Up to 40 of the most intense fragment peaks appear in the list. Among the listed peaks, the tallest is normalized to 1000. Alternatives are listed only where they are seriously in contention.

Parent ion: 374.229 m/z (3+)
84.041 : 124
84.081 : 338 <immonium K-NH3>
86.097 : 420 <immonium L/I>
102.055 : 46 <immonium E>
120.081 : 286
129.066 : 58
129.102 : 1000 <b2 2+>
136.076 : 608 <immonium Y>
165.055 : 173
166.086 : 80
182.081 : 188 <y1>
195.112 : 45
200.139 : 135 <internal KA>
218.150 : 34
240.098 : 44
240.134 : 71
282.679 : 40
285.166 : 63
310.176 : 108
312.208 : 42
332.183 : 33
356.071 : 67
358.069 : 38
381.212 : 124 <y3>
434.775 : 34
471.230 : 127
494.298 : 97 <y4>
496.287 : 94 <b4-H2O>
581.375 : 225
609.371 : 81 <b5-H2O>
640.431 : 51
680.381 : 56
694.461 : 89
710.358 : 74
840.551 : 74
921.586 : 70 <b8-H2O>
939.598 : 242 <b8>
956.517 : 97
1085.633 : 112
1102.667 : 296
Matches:
#1 KKQEIIKAY (confidence 99%)
Modifications: none
Molecular formula: C52H89N13O14
Share of listed intensity explained: 58%
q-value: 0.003
Protein match: DnaJ homolog subfamily C member 3 (DNAJC3, Q13217)
Position in protein: 406-414
Protein's organism: Homo sapiens
Neutral mass: 1119.665 Da
Order not shown by the fragments: Q3-I5, K7-A8

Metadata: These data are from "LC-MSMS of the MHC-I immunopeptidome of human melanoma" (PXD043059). Species sampled: Homo sapiens. Sample details: extract: MHC class I immunoprecipitated peptides. Which protease was used? None; the peptides were measured undigested. MS used: orbitrap.